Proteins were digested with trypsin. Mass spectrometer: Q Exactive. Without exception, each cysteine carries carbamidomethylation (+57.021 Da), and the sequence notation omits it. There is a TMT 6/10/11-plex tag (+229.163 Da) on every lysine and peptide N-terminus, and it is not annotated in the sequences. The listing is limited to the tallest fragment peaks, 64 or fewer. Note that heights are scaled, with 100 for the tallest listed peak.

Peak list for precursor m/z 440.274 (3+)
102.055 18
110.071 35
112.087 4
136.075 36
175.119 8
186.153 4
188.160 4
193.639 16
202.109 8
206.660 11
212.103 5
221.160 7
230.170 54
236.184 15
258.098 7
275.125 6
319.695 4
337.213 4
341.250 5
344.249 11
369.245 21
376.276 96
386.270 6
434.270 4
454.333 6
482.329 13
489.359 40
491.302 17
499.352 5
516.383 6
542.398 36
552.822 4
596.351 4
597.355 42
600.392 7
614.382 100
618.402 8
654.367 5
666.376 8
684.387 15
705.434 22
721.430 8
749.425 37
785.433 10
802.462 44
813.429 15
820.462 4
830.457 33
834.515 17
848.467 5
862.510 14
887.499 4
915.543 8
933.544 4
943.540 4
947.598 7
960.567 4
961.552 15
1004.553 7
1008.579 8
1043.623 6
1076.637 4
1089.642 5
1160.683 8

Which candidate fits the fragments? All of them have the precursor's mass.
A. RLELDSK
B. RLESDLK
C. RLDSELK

C: RLDSELK.

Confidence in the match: near certain, 99%
Explained peaks: 376.28 y1, 489.36 y2, 618.40 y3, 705.43 y4, 820.46 y5, 933.54 y6, 386.27 b1, 193.64 b1^2, 499.35 b2, 614.38 b3, 830.46 b5, 943.54 b6, 600.39 y3-H2O, 915.54 y6-H2O, 482.33 b2-NH3, 597.36 b3-NH3, 684.39 b4-NH3, 813.43 b5-NH3, 802.46 a5, 434.27 prec-H2O^3, 102.06 imm. E, 112.09 imm. R-NH3, 230.17 tag ion